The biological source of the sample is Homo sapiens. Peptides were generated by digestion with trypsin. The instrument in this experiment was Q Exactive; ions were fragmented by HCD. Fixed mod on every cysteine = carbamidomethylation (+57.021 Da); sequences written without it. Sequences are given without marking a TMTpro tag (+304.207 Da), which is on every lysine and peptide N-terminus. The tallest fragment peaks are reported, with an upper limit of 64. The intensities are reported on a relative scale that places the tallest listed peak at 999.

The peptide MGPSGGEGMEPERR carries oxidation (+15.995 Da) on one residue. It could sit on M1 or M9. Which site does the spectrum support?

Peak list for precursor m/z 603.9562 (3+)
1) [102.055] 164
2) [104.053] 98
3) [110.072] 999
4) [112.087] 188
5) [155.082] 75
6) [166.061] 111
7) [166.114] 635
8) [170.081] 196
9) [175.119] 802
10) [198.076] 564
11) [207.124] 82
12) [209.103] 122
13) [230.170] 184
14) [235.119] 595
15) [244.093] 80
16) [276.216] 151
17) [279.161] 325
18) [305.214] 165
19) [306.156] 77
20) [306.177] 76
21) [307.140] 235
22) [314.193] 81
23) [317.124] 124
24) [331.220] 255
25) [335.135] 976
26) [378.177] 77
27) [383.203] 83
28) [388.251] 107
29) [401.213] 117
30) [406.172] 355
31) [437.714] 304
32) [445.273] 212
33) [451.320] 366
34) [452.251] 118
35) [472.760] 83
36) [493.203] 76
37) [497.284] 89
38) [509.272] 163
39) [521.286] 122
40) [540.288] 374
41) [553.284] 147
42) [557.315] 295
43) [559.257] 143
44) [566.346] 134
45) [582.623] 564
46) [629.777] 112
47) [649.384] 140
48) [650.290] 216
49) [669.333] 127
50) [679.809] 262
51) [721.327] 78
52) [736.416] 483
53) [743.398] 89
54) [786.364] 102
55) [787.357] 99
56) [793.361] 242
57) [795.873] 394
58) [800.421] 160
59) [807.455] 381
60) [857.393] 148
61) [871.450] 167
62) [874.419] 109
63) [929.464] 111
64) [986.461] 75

M(+15.99)GPSGGEGMEPERR, with M1 as the site. Evidence: y7++ at 437.714, b2 at 509.272 and y13++ at 679.809. Fits M1. Does not fit M9.

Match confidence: high
Fragment ions:
175.119	y1
331.220	y2
166.114	y2++
557.315	y4
279.161	y4++
874.419	y7
437.714	y7++
559.257	y10++
679.809	y13++
452.251	b1
509.272	b2
314.193	y2-NH3
540.288	y4-NH3
669.333	y5-NH3
857.393	y7-NH3
445.273	b2-CH4SO
743.398	b6-CH4SO
929.464	b8-CH4SO
582.623	precursor-CH4SO+++
244.093	int. GGE
383.203	int. PER
102.055	imm E
104.053	imm M
112.087	imm R-NH3
305.214	cleaved tag